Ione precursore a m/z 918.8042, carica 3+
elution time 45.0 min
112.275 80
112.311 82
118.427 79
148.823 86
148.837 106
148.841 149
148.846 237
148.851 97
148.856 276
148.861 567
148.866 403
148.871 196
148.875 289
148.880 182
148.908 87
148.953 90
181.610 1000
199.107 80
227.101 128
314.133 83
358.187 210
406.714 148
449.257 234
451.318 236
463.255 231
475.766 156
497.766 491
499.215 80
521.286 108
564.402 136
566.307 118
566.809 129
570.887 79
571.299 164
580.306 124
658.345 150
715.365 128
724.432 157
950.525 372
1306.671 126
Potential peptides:
1) [TMTpro]-SEHGPISFFPESGQPEC[Carbamidomethyl]LK[TMTpro] (99%)
Elemental formula: C111[13C]14H190N26[15N]4O37S; Calculated monoisotopic mass: 2753.3980 Da; Precursor mass error: -2.6 ppm; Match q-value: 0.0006; Protein match: Zinc finger protein 512 (ZNF512, Q96ME7); Protein positions: 308-326; Neutral mass: 2753.391 Da
Fragment matches:
451.318 → y1
564.402 → y2
724.432 → y3
950.525 → y5
475.766 → y5^2+
521.286 → b2
658.345 → b3
715.365 → b4
358.187 → b4^2+
406.714 → b5^2+
463.255 → b6^2+
580.306 → b8^2+
1306.671 → b9
497.766 → b7-18^2+
571.299 → b8-18^2+
314.133 → PES internal
499.215 → PESGQ internal

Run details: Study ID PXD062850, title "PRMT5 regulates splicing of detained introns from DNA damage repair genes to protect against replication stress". The analysed material came from Homo sapiens. Conditions of this sample: material: Merkel cell carcinoma cells. The enzyme used for digestion was trypsin. The instrument was Orbitrap Eclipse, and the fragmentation method was HCD.